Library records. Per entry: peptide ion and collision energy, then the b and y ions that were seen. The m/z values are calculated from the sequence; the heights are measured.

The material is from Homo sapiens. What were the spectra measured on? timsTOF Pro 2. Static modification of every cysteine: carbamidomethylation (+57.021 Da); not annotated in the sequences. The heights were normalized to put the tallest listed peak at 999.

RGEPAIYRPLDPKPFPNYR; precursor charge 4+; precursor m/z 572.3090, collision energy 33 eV
> [338.182, 48] <y2>
> [343.172, 55] <b3>
> [397.203, 127] <y6^2>
> [440.225, 48] <b4>
> [452.225, 43] <y3>
> [461.251, 109] <y7^2>
> [472.259, 92] <b8^2>
> [509.777, 132] <y8^2>
> [511.262, 141] <b5>
> [520.785, 50] <b9^2>
> [549.278, 545] <y4>
> [577.327, 31] <b10^2>
> [624.346, 35] <b6>
> [634.841, 999] <b11^2>
> [683.367, 98] <b12^2>
> [696.346, 36] <y5>
> [747.415, 111] <b13^2>
> [750.410, 41] <y12^2>
> [787.410, 44] <b7>
> [793.399, 796] <y6>
> [921.494, 44] <y7>
> [943.511, 22] <b8>
> [972.528, 56] <y16^2>
> [975.023, 8] <b17^2>
> [1018.547, 24] <y8>
> [1343.711, 12] <y11>

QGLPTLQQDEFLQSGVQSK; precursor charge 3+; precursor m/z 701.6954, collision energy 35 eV
> [299.171, 476] <b3>
> [362.203, 554] <y3>
> [497.272, 236] <b5>
> [518.293, 442] <y5>
> [561.793, 197] <y10^2>
> [605.325, 999] <y6>
> [610.356, 290] <b6>
> [683.336, 307] <y12^2>
> [733.384, 673] <y7>
> [738.414, 273] <b7>
> [846.468, 712] <y8>
> [866.473, 256] <b8>
> [902.957, 338] <y16^2>
> [981.500, 183] <b9>
> [993.536, 245] <y9>
> [1110.543, 326] <b10>
> [1122.579, 265] <y10>
> [1237.606, 191] <y11>
> [1257.611, 225] <b11>
> [1365.664, 332] <y12>

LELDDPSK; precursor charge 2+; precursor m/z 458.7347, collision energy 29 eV
> [234.145, 225] <y2>
> [243.134, 382] <b2>
> [331.198, 522] <y3>
> [356.218, 297] <b3>
> [446.225, 284] <y4>
> [471.245, 191] <b4>
> [561.251, 571] <y5>
> [586.272, 191] <b5>
> [674.336, 999] <y6>
> [683.325, 484] <b6>
> [803.378, 524] <y7>

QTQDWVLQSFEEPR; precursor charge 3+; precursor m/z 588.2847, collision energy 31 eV
> [272.172, 507] <y2>
> [446.712, 999] <y7^2>
> [473.199, 807] <b4>
> [530.257, 921] <y4>
> [659.278, 777] <b5>
> [677.325, 357] <y5>
> [758.347, 207] <b6>
> [764.357, 393] <y6>
> [892.416, 590] <y7>

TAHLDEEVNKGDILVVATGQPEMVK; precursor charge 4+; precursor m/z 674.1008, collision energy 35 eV
> [246.181, 310] <y2>
> [310.151, 344] <b3>
> [377.222, 413] <y3>
> [423.235, 324] <b4>
> [530.279, 251] <y10^2>
> [538.262, 496] <b5>
> [569.280, 396] <b10^2>
> [597.791, 517] <b11^2>
> [603.317, 813] <y5>
> [655.305, 879] <b12^2>
> [667.305, 269] <b6>
> [711.847, 596] <b13^2>
> [731.376, 627] <y6>
> [750.411, 334] <y14^2>
> [768.389, 648] <b14^2>
> [788.397, 579] <y7>
> [796.347, 541] <b7>
> [817.923, 265] <b15^2>
> [867.457, 634] <b16^2>
> [889.445, 431] <y8>
> [895.416, 262] <b8>
> [960.482, 999] <y9>
> [1009.458, 265] <b9>
> [1059.550, 224] <y10>
> [1194.575, 276] <b11>
> [1422.686, 190] <b13>